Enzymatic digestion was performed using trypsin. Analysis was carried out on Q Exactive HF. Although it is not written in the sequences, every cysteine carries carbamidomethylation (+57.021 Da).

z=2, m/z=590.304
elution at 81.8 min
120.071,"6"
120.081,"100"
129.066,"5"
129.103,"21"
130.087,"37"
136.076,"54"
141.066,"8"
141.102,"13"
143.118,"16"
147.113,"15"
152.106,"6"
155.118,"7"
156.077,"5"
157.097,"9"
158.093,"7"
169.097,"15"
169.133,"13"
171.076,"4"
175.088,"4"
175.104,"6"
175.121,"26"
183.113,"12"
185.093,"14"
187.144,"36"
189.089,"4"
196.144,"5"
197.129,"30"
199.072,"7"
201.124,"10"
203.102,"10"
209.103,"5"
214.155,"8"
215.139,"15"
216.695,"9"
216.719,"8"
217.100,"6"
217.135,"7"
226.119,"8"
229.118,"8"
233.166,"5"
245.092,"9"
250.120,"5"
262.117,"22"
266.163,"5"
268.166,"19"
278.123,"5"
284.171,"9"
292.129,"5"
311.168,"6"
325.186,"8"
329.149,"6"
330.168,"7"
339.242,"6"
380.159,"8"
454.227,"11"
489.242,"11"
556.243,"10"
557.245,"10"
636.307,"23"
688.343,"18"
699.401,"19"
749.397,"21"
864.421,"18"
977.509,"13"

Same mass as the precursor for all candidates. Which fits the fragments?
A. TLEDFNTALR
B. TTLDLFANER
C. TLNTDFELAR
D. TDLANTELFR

B, which is TTLDLFANER.

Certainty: almost certain
Annotation:
120.08 → immonium F
175.12 → y1
636.31 → y5
749.40 → y6
864.42 → y7
185.09 → b2-18
977.51 → y8
489.24 → y4
203.10 → b2
158.09 → y1-17
330.17 → int TLD
175.10 → a2